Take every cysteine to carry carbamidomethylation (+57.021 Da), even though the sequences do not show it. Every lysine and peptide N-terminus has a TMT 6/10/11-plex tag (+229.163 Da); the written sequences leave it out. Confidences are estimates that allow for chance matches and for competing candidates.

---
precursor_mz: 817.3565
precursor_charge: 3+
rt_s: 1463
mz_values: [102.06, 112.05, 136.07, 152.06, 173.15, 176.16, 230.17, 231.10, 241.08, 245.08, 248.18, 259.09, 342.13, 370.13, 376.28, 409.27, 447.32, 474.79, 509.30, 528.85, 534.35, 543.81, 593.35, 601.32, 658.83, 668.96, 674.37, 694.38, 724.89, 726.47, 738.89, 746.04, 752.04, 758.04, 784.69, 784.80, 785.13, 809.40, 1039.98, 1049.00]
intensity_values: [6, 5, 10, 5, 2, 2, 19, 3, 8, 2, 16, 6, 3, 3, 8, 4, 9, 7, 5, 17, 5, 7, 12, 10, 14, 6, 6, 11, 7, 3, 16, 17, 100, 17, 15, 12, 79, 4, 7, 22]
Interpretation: EKTMS[+79.9663]S[+79.9663]DDEDCSAK
Reliability: highly likely, 90%
Theoretical neutral mass: 2449.0400 Da; Explained intensity: 18%; Bonds covered: 7 of 13; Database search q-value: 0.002; Protein: Integrator complex subunit 10 (INTS10, Q9NVR2); Protein positions: 377-390; Taxon: Homo sapiens
Peak annotations:
- 102.06: imm(E)
- 230.17: whole tag
- 376.28: y1
- 409.27: b3^2
- 447.32: y2
- 474.79: b4^2
- 509.30: b5-98^2
- 534.35: y3
- 694.38: y4
- 784.69: precursor-98^3
- 809.40: y5

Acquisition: Sampled organism(s): Homo sapiens. Proteolytic enzyme: trypsin. Run on Q Exactive.